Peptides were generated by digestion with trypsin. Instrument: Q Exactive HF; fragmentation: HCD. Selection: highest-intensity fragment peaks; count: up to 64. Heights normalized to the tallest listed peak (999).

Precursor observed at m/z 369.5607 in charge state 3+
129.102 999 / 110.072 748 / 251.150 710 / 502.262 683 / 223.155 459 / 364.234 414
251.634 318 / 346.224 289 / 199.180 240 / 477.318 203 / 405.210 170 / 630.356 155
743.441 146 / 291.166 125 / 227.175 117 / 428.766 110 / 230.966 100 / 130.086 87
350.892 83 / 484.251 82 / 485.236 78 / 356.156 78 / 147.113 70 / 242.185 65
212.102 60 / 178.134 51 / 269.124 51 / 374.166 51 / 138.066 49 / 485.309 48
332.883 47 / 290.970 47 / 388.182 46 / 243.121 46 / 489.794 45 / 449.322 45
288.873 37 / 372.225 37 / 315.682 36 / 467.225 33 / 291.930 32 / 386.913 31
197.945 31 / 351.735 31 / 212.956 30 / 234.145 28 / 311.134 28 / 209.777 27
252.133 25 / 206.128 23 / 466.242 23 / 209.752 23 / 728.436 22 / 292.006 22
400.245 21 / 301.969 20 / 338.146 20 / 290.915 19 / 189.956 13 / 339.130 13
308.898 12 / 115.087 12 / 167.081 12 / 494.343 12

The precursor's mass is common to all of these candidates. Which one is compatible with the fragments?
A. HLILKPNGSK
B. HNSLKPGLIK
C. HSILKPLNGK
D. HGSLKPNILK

A, that is, HLILKPNGSK. Count the b and y ions that match: 16 for A, 2 for B, 2 for C and 2 for D.

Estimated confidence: high
Matched peaks: 110.07: imm(H); 129.10: y1-H2O; 130.09: y1-NH3; 147.11: y1; 199.18: internal LI-CO; 212.10: internal PN; 223.16: a2; 227.18: internal LI; 234.15: y2; 242.19: internal LK; 243.12: y5-NH3++; 251.15: b2; 251.63: y5++; 269.12: internal PNG; 291.17: y3; 315.68: y6++; 346.22: b3-H2O; 351.74: b6++; 356.16: internal PNGS; 364.23: b3; 372.23: y7++; 388.18: y4-NH3; 400.25: b7-NH3++; 405.21: y4; 428.77: y8++; 449.32: a4; 477.32: b4; 484.25: y5-H2O; 485.24: y5-NH3; 485.31: y9++; 502.26: y5; 630.36: y6; 743.44: y7